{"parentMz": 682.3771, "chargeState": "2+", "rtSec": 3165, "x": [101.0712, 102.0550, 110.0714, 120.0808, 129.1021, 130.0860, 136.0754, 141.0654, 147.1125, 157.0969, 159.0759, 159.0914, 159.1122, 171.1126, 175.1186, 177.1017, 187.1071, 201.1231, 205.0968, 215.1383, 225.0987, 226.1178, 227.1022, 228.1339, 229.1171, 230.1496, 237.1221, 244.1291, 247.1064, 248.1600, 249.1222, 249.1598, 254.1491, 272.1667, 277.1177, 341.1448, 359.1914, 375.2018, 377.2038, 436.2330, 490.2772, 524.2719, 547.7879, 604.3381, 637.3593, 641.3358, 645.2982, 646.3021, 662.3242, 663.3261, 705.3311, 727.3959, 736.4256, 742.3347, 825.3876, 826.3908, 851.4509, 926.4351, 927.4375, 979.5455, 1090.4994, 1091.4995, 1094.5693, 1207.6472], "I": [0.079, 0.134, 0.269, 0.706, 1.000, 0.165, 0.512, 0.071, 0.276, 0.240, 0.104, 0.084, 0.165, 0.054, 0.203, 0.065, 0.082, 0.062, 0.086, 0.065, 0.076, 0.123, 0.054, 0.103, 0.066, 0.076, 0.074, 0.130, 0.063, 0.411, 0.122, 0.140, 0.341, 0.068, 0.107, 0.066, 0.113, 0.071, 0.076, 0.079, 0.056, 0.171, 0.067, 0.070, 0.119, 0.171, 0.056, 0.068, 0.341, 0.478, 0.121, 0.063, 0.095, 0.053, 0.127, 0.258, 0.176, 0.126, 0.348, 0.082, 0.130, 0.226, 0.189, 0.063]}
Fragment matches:
mz,ion
129.1021,a2
120.0808,immonium F
248.1600,y2
147.1125,y1
157.0969,b2
1094.5693,y9
851.4509,y7
524.2719,y4
130.0860,y1-NH3
102.0550,immonium E
244.1291,int. DK
249.1222,int. FE-CO
637.3593,y5
359.1914,y3-H2O
277.1177,int. FE
736.4256,y6
979.5455,y8
230.1496,y2-H2O
377.2038,y3
604.3381,y10^2
547.7879,y9^2
229.1171,int. ID
727.3959,b7
1207.6472,y10
201.1231,int. ID-CO
490.2772,y8^2
Putative peptide: GVIDKDVLFETK [very strong]
Elemental formula: C62H102N14O20
Calculated mass: 1362.7395 Da
Mass error: +0.1 ppm
Explained intensity: 46%
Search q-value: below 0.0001

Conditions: The sample material stems from Drosophila melanogaster. The proteins were cleaved with trypsin. Instrument: Q Exactive (fragmentation by HCD).